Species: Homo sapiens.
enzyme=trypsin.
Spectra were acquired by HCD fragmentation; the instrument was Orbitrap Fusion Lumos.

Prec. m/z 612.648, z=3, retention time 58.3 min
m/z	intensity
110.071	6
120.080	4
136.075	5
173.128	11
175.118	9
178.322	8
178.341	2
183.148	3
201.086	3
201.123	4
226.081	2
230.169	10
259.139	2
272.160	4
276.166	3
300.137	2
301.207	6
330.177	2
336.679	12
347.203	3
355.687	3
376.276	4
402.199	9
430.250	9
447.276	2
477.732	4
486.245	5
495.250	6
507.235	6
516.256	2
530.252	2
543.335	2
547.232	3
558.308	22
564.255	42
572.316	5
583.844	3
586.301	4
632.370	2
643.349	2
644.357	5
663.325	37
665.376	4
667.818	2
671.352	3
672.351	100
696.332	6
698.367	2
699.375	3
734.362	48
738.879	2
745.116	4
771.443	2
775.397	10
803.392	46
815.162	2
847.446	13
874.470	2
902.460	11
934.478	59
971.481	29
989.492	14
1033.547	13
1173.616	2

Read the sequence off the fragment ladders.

The 3+ precursor ion, m/z 612.648, has neutral mass 1834.922 Da.

From a start of water plus a proton (19.018), the y ions read from the C-terminal end:
y1 175.118: +156.100 = R
y2 276.166: +101.048 = T
y3 347.203: +71.037 = A
y4 507.235: +160.032 = C(+57.02)
y5 564.255: +57.020 = G
y6 663.325: +99.070 = V
y7 734.362: +71.037 = A
y8 847.446: +113.084 = L/I
y9 934.478: +87.032 = S
y10 1033.547: +99.069 = V
The gap from the last y ion to the whole peptide (MH+) is 802.38, which corresponds to unidentified residues

For the b series, read from the N-terminus and start from a proton (1.007):
b1 301.207: +300.200 = A with the terminal +229.16
b2 430.250: +129.043 = E
b3 558.308: +128.058 = Q
b4 672.351: +114.043 = N
b5 803.392: +131.041 = M
b6 902.460: +99.068 = V
b7 989.492: +87.032 = S
b9 1173.616: +184.124 = a gap that may be A + L/I (this step gives no order)

The spectrum matches (tmt)-AEQNMVSIAVGC(cam)ATR, whose calculated mass is 1834.923 Da. Telling L from I takes more than these masses.

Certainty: confident
Matched peaks:
* 672.351 = b4
* 934.478 = y9
* 734.362 = y7
* 803.392 = b5
* 564.255 = y5
* 663.325 = y6
* 971.481 = b7-H2O
* 558.308 = b3
* 989.492 = b7
* 847.446 = y8
* 1033.547 = y10
* 902.460 = b6
* 173.128 = internal-SI-CO
* 775.397 = a5
* 230.169 = whole tag
* 430.250 = b2
* 175.118 = y1
* 507.235 = y4
* 301.207 = b1
* 644.357 = a4
* 272.160 = internal-SIA
* 201.123 = internal-SI
* 347.203 = y3
* 547.232 = y5-NH3
* 276.166 = y2
* 259.139 = y2-NH3
* 330.177 = y3-NH3
* 1173.616 = b9
* 874.470 = a6